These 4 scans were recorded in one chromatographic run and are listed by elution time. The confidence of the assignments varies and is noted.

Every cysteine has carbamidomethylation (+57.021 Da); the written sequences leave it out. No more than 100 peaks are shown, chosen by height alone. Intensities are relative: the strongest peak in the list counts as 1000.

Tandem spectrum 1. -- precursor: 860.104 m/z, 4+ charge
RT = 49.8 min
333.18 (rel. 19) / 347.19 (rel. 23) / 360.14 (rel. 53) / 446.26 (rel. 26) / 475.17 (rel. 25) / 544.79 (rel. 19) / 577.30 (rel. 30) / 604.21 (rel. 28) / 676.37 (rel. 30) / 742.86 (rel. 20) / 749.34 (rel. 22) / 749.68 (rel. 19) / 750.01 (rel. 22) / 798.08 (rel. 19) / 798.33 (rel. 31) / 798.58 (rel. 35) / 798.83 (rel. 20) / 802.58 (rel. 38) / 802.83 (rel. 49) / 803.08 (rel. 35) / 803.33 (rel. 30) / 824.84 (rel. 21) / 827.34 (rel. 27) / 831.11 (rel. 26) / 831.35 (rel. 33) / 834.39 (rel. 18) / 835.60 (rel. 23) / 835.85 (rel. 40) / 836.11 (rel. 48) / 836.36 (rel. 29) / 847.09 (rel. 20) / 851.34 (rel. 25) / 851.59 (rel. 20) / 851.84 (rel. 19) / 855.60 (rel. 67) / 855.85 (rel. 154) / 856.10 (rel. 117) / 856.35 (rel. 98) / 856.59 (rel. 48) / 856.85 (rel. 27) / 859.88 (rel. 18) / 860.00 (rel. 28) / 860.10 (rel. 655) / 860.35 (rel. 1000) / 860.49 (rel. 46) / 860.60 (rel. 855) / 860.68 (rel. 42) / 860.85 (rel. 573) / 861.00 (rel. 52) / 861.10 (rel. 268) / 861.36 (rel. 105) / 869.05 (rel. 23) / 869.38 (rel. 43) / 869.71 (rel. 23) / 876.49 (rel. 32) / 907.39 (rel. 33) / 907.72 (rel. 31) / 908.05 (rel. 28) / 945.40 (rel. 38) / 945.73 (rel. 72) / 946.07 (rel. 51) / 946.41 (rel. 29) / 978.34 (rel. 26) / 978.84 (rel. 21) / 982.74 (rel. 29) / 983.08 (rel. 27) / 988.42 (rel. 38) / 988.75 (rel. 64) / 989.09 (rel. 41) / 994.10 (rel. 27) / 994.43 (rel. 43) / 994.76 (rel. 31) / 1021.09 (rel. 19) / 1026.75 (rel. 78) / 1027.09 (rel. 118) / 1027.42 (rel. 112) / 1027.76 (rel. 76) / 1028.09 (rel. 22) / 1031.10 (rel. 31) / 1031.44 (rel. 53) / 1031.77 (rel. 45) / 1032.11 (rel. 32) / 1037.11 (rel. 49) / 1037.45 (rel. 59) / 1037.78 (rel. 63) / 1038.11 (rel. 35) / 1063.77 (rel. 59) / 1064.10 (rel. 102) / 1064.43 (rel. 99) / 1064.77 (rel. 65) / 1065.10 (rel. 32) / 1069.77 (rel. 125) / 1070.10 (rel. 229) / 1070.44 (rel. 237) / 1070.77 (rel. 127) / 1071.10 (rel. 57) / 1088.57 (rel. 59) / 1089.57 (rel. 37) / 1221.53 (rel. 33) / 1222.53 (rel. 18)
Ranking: {"TEEDENDDEDHEHKDDKTS(+79.97)PDSIVMVEAK": 0.90, "TEEDENDDEDHEHKDDKT(+79.97)SPDSIVMVEAK": 0.10}
Positional isomers that this scan does not fully resolve.
Modified residues: phosphorylation on S19
Peaks accounted for for the leading candidate: 347.19 [y3] | 360.14 [b3] | 446.26 [y4] | 475.17 [b4] | 544.79 [y10(2+)] | 577.30 [y5] | 604.21 [b5] | 676.37 [y6] | 742.86 [y13(2+)] | 749.34 [y19(3+)] | 749.68 [y19(3+) 13C] | 750.01 [y19(3+) 13C2] | 802.58 [y27(4+)] | 802.83 [y27(4+) 13C] | 803.08 [y27(4+) 13C2] | 803.33 [y27(4+) 13C3] | 835.60 [p-H3PO4(4+)] | 835.85 [p-H3PO4(4+) 13C] | 836.11 [p-H3PO4(4+) 13C2] | 836.36 [p-H3PO4(4+) 13C3] | 855.60 [p-H2O(4+)] | 855.85 [p-NH3(4+)] | 856.10 [p-NH3(4+) 13C] | 856.35 [p-NH3(4+) 13C2] | 856.59 [p-NH3(4+) 13C3] | 860.10 [p(4+)] | 860.35 [p(4+) 13C] | 860.60 [p(4+) 13C2] | 860.85 [p(4+) 13C3] | 869.05 [y22(3+)] | 869.38 [y22(3+) 13C] | 869.71 [y22(3+) 13C2] | 876.49 [y8] | 907.39 [y23(3+)] | 907.72 [y23(3+) 13C] | 908.05 [y23(3+) 13C2] | 945.40 [y24(3+)] | 945.73 [y24(3+) 13C] | 946.07 [y24(3+) 13C2] | 946.41 [y24(3+) 13C3] | 988.42 [y25(3+)] | 988.75 [y25(3+) 13C] | 989.09 [y25(3+) 13C2] | 1026.75 [y26(3+)] | 1027.09 [y26(3+) 13C] | 1027.42 [y26(3+) 13C2] | 1027.76 [y26(3+) 13C3] | 1069.77 [y27(3+)] | 1070.10 [y27(3+) 13C] | 1070.44 [y27(3+) 13C2] | 1070.77 [y27(3+) 13C3] | 1088.57 [y10] | 1089.57 [y10 13C]

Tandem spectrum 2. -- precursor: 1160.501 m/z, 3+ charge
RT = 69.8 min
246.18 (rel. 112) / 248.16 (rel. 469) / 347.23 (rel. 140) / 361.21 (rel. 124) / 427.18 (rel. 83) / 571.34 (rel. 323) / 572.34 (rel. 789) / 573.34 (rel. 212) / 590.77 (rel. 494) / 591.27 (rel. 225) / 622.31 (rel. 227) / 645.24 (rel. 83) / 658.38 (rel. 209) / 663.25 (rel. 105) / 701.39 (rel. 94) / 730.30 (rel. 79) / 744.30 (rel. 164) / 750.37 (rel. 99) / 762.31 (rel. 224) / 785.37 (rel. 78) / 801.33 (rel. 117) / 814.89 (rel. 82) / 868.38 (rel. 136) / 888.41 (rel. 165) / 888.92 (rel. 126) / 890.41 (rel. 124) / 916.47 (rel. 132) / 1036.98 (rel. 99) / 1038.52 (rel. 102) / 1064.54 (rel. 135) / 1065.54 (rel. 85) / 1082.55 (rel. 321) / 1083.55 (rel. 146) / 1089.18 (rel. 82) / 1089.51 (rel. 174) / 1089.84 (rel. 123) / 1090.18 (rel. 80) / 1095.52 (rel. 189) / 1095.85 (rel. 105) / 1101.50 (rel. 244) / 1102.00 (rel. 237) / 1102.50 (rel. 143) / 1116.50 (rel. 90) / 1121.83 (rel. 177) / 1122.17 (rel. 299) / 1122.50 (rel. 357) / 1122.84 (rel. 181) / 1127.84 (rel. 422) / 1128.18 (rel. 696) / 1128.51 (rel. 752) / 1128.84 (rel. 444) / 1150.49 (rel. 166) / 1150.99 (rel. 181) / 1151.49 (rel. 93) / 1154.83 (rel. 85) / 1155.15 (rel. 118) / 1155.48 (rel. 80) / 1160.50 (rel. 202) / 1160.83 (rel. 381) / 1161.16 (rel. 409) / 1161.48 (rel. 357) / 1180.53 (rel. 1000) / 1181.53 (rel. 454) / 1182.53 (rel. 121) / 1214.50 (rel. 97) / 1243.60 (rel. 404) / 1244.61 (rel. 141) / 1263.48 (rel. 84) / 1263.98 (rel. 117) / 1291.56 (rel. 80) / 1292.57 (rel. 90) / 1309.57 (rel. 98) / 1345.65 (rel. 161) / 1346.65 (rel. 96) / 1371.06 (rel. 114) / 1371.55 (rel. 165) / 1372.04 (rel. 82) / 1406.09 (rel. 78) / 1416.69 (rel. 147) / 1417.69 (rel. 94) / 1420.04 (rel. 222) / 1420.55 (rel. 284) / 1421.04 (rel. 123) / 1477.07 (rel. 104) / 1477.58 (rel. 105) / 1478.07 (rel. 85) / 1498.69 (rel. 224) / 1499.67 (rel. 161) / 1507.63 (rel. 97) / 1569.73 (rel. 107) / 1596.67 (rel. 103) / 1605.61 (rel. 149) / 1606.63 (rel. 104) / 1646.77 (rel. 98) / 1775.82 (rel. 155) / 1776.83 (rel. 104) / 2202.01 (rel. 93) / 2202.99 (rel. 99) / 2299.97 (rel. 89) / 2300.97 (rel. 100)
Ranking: {"ESSTEEVKPSASIATEEVS(+79.97)EEPNTS(+79.97)EPQVTK": 0.98}
Modified residues: phosphorylation on S19 and phosphorylation on S25 | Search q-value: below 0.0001
Peaks accounted for: 248.16 [y2] | 347.23 [y3] | 572.34 [y5] | 573.34 [y5 13C] | 590.77 [y10(2+)] | 591.27 [y10(2+) 13C] | 645.24 [b6-H2O] | 663.25 [b6] | 701.39 [y6] | 744.30 [b7-H2O] | 750.37 [b15-H2O(2+)] | 762.31 [b7] | 814.89 [b16-H2O(2+)] | 868.38 [y7] | 888.41 [b17(2+)] | 888.92 [b17(2+) 13C] | 890.41 [b8] | 1036.98 [b20-H3PO4(2+)] | 1082.55 [y10-H3PO4] | 1083.55 [y10-H3PO4 13C] | 1101.50 [b21-H3PO4(2+)] | 1102.00 [b21-H3PO4(2+) 13C] | 1102.50 [b21-H3PO4(2+) 13C2] | 1127.84 [p-H3PO4(3+)] | 1128.18 [p-H3PO4(3+) 13C] | 1128.51 [p-H3PO4(3+) 13C2] | 1128.84 [p-H3PO4(3+) 13C3] | 1150.49 [b21(2+)] | 1150.99 [b21(2+) 13C] | 1151.49 [b21(2+) 13C2] | 1154.83 [p-NH3(3+)] | 1160.50 [p(3+)] | 1160.83 [p(3+) 13C] | 1161.16 [p(3+) 13C2] | 1161.48 [p(3+) 13C3] | 1180.53 [y10] | 1181.53 [y10 13C] | 1182.53 [y10 13C2] | 1291.56 [y11-H2O] | 1292.57 [y11-H2O 13C] | 1309.57 [y11] | 1345.65 [b13] | 1346.65 [b13 13C] | 1416.69 [b14] | 1417.69 [b14 13C] | 1507.63 [y13-H3PO4] | 1605.61 [y13] | 1646.77 [b16] | 1775.82 [b17] | 1776.83 [b17 13C] | 2202.01 [b21-H3PO4] | 2202.99 [b21-H3PO4 13C] | 2299.97 [b21] | 2300.97 [b21 13C]

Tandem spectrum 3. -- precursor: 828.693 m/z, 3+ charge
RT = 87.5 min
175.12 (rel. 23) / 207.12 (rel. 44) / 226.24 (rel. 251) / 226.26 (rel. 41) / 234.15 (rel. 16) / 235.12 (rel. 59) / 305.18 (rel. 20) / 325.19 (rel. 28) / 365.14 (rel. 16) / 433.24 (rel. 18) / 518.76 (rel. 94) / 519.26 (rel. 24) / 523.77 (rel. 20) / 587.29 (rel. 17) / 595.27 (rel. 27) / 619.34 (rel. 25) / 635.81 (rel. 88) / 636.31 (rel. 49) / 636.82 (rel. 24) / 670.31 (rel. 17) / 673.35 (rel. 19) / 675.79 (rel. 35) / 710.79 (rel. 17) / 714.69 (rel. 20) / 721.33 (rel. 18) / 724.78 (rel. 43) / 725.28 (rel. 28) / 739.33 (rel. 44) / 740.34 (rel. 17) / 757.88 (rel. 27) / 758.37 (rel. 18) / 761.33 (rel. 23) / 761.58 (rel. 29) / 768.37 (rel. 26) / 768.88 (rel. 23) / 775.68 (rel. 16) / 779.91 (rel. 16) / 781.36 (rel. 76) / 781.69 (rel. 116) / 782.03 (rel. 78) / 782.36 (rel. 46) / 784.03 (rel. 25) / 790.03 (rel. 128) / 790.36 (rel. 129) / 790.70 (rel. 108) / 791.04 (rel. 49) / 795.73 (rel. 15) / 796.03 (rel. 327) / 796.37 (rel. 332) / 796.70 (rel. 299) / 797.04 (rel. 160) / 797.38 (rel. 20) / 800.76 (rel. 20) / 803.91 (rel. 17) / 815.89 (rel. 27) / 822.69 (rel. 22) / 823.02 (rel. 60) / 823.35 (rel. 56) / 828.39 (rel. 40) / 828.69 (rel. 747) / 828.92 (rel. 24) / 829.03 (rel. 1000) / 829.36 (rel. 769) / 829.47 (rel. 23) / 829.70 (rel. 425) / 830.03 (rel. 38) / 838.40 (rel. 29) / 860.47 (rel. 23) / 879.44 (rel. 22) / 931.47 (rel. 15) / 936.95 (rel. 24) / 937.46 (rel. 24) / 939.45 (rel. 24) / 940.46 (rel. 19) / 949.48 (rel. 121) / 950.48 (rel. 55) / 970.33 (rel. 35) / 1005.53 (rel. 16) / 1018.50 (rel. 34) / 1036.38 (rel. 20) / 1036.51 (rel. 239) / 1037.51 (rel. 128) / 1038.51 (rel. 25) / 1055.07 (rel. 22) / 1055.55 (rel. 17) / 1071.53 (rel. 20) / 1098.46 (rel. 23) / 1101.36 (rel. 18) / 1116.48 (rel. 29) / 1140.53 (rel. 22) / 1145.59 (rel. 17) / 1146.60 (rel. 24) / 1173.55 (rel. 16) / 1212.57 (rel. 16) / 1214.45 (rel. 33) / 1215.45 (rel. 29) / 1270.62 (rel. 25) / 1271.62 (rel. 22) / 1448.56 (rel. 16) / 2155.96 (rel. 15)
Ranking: {"(-17.03)-QTTS(+79.97)MDKDMIPHPTSGSTLSMR": 0.50, "(-17.03)-QT(+79.97)TSMDKDMIPHPTSGSTLSMR": 0.30, "(-17.03)-QTT(+79.97)SMDKDMIPHPTSGSTLSMR": 0.20}
Positional isomers that this scan does not fully resolve.
Protein's organism: Arabidopsis thaliana
Peaks accounted for for the leading candidate: 175.12 [y1] | 207.12 [PH-CO internal] | 235.12 [PH internal] | 518.76 [y10(2+)] | 519.26 [y10(2+) 13C] | 587.29 [y11(2+)] | 635.81 [y12(2+)] | 636.31 [y12(2+) 13C] | 636.82 [y12(2+) 13C2] | 675.79 [b12-H3PO4(2+)] | 724.78 [b12(2+)] | 725.28 [b12(2+) 13C] | 757.88 [y14(2+)] | 796.03 [p-H3PO4(3+)] | 796.37 [p-H3PO4(3+) 13C] | 796.70 [p-H3PO4(3+) 13C2] | 797.04 [p-H3PO4(3+) 13C3] | 822.69 [p-H2O(3+)] | 823.02 [p-NH3(3+)] | 828.69 [p(3+)] | 829.03 [p(3+) 13C] | 829.36 [p(3+) 13C2] | 829.70 [p(3+) 13C3] | 838.40 [y8] | 879.44 [y16(2+)] | 936.95 [y17(2+)] | 937.46 [y17(2+) 13C] | 939.45 [y9] | 940.46 [y9 13C] | 970.33 [b8] | 1018.50 [y10-H2O] | 1036.51 [y10] | 1037.51 [y10 13C] | 1038.51 [y10 13C2] | 1101.36 [b9] | 1116.48 [b10-H3PO4] | 1173.55 [y11] | 1214.45 [b10] | 1215.45 [b10 13C] | 1270.62 [y12] | 1271.62 [y12 13C] | 1448.56 [b12]

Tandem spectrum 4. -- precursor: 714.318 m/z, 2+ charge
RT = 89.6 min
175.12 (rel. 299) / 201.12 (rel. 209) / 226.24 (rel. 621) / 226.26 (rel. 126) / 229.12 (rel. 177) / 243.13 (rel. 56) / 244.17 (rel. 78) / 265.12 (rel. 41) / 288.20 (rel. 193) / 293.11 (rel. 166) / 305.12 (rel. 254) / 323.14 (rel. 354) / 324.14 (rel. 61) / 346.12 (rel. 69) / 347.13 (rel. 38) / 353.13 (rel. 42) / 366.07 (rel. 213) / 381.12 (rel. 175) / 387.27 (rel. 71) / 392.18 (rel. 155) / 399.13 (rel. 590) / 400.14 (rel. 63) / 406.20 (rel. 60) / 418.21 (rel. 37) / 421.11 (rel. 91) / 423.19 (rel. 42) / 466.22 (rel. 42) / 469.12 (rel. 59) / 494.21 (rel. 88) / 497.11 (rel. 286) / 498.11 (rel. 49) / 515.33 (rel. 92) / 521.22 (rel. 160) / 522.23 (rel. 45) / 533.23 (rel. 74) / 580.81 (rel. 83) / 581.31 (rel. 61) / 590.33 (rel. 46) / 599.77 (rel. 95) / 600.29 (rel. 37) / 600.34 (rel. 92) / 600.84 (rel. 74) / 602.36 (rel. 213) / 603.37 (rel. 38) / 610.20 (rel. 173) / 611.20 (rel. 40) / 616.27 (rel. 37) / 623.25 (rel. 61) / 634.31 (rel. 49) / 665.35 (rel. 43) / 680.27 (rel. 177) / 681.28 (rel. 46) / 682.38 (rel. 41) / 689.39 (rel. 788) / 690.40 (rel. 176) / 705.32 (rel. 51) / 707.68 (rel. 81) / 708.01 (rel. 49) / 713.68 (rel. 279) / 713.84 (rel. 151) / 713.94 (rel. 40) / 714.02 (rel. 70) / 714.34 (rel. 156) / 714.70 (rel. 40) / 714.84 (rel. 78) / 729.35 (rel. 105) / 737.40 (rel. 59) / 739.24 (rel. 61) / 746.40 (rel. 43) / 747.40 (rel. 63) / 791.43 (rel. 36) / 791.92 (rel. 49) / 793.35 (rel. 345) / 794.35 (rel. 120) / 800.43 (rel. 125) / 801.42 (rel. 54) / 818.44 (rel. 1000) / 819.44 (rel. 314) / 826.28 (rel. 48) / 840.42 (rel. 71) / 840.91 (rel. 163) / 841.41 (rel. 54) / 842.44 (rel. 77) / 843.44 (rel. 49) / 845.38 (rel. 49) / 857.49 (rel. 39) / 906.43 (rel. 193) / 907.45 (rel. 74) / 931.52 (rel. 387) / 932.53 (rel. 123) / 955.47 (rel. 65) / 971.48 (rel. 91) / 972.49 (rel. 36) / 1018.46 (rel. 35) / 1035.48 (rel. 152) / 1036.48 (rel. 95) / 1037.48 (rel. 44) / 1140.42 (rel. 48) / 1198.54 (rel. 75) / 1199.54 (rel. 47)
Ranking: {"(-17.03)-QSS(+79.97)MLESSQVIR": 0.60, "(-17.03)-QS(+79.97)SMLESSQVIR": 0.35}
Positional isomers that this scan does not fully resolve.
Peaks accounted for for the leading candidate: 175.12 [y1] | 243.13 [LE internal] | 288.20 [y2] | 366.07 [b3] | 387.27 [y3] | 399.13 [b4-H3PO4] | 400.14 [b4-H3PO4 13C] | 469.12 [a4] | 497.11 [b4] | 498.11 [b4 13C] | 515.33 [y4] | 602.36 [y5] | 603.37 [y5 13C] | 610.20 [b5] | 611.20 [b5 13C] | 689.39 [y6] | 690.40 [y6 13C] | 739.24 [b6] | 800.43 [y7-H2O] | 818.44 [y7] | 819.44 [y7 13C] | 826.28 [b7] | 931.52 [y8] | 932.53 [y8 13C] | 1140.42 [b10]
Probable second peptide in the scan: DLYEILM(+15.99)DENR/2 at m/z 713.83, with 229.12 [b2] | 392.18 [b3] | 418.21 [y3] | 521.22 [b4] | 533.23 [y4] | 634.31 [b5] | 680.27 [y5] | 793.35 [y6] | 906.43 [y7] | 1035.48 [y8] | 1198.54 [y9]

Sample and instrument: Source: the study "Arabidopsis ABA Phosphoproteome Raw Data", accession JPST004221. The sample was prepared from Arabidopsis thaliana. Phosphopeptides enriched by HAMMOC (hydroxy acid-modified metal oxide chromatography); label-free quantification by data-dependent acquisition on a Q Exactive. Conditions of this sample: strain: Col-0; genotype: wild type; material: root; treatment: abscisic acid (ABA); dose: 50 µM; time: 0 min; extract: phosphopeptide enrichment (HAMMOC). Peptides were produced with trypsin as the protease. Run on Q Exactive, fragmented with HCD.